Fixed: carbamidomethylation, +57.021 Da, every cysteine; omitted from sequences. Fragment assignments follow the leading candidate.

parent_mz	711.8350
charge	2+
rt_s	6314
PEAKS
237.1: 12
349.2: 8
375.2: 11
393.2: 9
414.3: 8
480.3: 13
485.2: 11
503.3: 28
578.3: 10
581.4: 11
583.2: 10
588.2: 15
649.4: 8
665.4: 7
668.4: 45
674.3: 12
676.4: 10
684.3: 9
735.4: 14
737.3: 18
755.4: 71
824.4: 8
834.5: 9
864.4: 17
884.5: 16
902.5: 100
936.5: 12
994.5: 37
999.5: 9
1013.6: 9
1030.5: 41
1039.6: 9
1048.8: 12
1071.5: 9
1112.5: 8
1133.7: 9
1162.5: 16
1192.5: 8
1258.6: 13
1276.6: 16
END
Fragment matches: 375.2 b4-H2O, 393.2 b4, 480.3 y4, 503.3 b5-H2O, 581.4 y5, 668.4 y6, 674.3 y12-H2O++, 737.3 b7-H2O or y7-H2O, 755.4 y7, 824.4 b8-H2O, 884.5 y8-H2O, 902.5 y8, 1013.6 y9-NH3, 1030.5 y9, 1112.5 b11-NH3, 1258.6 b12-H2O, 1276.6 b12
Match: GATYQFSSTDAFK (confidence 0.99)
Elemental formula: C64H91N15O22
Monoisotopic mass: 1421.6463 Da
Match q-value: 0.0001

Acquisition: Origin (species): Leishmania donovani. Experimental condition: strain: HU3; material: promastigote cells; time: mid-logarithmic growth phase; medium: RPMI with 10% fetal bovine serum and hemin. The proteins had been digested by trypsin. The mass spectrometer was LTQ Orbitrap Velos. Fragment tolerance: 0.5 m/z.